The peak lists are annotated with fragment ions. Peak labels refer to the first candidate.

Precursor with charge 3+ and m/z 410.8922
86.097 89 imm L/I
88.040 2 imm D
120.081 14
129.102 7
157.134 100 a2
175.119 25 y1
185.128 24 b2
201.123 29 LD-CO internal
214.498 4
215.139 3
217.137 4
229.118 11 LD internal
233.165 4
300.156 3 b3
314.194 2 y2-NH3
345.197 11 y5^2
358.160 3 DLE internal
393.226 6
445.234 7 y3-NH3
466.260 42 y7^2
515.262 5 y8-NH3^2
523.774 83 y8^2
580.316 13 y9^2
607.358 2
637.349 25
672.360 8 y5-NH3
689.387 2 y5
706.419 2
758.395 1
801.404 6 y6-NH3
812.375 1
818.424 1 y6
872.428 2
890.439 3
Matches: {"ALDLENIMRR": "99%"}
Precursor mass error: -0.2 ppm
Cleavages seen: 6 of 9
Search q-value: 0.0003
Protein match: E3 ubiquitin-protein ligase RNF138 (Rnf138, Q9CQE0)
Order taken from the database: N6-R9

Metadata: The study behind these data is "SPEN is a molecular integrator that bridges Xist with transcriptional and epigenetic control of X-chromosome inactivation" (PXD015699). This one is from Mus musculus. Proteolysis: trypsin. Fragment spectra were generated by HCD and measured on Q Exactive HF-X.